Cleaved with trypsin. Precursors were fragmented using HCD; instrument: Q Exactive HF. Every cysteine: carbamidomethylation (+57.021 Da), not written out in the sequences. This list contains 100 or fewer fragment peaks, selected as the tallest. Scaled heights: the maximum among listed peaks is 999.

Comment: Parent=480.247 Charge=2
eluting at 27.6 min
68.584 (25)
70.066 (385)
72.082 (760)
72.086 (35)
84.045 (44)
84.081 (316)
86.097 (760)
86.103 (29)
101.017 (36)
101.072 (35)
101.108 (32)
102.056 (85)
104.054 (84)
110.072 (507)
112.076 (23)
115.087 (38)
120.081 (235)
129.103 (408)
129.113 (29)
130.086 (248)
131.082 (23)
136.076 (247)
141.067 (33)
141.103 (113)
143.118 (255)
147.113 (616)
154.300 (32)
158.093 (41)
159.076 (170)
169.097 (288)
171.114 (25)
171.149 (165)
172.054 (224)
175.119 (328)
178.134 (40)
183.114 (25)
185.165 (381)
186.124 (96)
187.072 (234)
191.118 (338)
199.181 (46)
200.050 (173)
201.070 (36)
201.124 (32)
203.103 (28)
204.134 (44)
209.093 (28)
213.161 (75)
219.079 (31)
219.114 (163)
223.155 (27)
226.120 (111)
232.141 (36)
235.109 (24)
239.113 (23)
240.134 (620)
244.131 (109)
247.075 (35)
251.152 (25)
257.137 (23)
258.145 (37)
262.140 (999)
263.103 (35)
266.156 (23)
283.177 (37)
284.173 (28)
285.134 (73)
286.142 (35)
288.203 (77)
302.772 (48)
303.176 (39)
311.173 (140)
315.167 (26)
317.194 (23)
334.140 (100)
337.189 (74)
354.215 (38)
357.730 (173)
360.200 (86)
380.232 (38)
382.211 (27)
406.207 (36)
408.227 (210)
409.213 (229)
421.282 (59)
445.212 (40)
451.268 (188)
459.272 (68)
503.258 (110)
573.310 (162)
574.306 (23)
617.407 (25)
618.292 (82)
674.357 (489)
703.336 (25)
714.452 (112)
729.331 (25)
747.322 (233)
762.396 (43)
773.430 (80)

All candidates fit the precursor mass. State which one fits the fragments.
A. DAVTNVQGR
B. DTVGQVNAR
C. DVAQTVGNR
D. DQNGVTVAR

Best fit: A
b and y ion matches: 9 for A, 3 for B, 3 for C and 1 for D.

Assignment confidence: confident, 99%
What each peak is:
Imm-V	72.08
Imm-Q-17	84.05
Imm-Q	101.07
Imm-R	129.11
y1-17	158.09
a2	159.08
y1	175.12
b2	187.07
y2	232.14
a3	258.15
b3	286.14
y3	360.20
y4	459.27
y5	573.31
y6	674.36
y7	773.43